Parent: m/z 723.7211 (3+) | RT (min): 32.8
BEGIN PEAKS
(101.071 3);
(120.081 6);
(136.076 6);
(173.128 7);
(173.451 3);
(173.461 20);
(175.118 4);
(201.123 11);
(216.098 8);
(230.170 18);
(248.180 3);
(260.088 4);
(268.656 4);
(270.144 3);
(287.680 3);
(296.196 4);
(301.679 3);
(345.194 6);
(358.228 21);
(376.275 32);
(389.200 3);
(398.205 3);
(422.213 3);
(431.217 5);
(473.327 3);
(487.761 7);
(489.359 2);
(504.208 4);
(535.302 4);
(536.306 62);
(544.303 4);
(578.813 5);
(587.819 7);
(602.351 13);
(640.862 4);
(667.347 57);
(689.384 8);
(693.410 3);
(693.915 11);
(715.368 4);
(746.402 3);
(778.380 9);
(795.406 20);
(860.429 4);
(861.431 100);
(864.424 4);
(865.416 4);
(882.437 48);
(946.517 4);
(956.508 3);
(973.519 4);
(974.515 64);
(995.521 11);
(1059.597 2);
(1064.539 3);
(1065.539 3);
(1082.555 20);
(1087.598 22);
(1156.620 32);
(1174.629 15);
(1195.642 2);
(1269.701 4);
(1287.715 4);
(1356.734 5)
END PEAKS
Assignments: 376.275: y1 +K(tmt), 536.306: y2 +C(cam), 268.656: y2^2, 667.347: y3 +M, 795.406: y4 +Q, 398.205: y4^2, 882.437: y5 +S, 995.521: y6 +L, 1082.555: y7 +S, 1195.642: y8 +L, 358.228: b1 +(tmt)-Q, 602.351: b3 +PF, 689.384: b4 +S, 746.402: b5 +G, 861.431: b6 +D, 974.515: b7 +L, 1087.598: b8 +L, 1174.629: b9 +S, 1287.715: b10 +L, 778.380: y4-NH3, 864.424: y5-H2O, 865.416: y5-NH3, 1064.539: y7-H2O, 956.508: b7-H2O, 1156.620: b9-H2O, 1269.701: b10-H2O, 1356.734: b11-H2O, 946.517: a7, 1059.597: a8, 173.128: internal-LS-CO, 201.123: internal-LS, 216.098: internal-SQ, 260.088: internal-SGD, 504.208: internal-PFSGD, 101.071: imm Q, 120.081: imm F, 230.170: intact tag, 1065.539: y7-H2O isotope
Leading candidate: (tmt)-QPFSGDLLSLSQMC(cam)K(tmt) (confidence 99%)
Calculated monoisotopic mass: 2168.1375 Da
Matched intensity: 83%
Backbone bonds with an ion: 13 of 14
Species: Homo sapiens
Residues the ladder does not order: P2-F3

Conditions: Sample origin: Homo sapiens. Sample conditions: material: sperm from semen; clinical group: normal. Digestion protease: trypsin. Instrument used: Orbitrap Fusion. Fragmentation used: HCD.